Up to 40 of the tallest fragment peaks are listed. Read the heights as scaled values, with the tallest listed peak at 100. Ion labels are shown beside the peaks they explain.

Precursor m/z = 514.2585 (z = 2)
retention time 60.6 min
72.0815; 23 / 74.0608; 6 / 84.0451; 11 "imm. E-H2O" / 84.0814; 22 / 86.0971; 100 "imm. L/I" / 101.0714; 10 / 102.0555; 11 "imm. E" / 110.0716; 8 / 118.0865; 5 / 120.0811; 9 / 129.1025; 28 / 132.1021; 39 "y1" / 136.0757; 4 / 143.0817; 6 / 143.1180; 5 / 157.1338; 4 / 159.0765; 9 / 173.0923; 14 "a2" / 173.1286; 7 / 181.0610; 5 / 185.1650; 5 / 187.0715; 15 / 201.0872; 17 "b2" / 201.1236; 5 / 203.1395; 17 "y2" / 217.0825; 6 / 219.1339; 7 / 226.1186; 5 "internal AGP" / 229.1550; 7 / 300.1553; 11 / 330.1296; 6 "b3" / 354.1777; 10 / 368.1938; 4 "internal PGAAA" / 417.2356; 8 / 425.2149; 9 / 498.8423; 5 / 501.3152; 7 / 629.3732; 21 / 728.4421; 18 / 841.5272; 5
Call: AEEAAGPGAAAL
How sure: highly likely
Mods: none
Molecular formula: C43H70N12O17
Precursor error: +4.1 ppm
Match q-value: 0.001
Protein: BTB/POZ domain-containing protein 2 (BTBD2, Q9BX70)
Position in protein: 77-88
Observed mass: 1026.502 Da

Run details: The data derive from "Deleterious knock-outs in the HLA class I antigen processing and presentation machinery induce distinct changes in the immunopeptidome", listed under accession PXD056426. The sample was prepared from Homo sapiens. Conditions of this sample: strain: HAP1; material: cultured cells; extract: HLA class I immunopeptides (W6/32 immunoprecipitation). The analysis was done without digesting the sample with a protease. The spectra come from Q Exactive HF, and fragmentation was by HCD.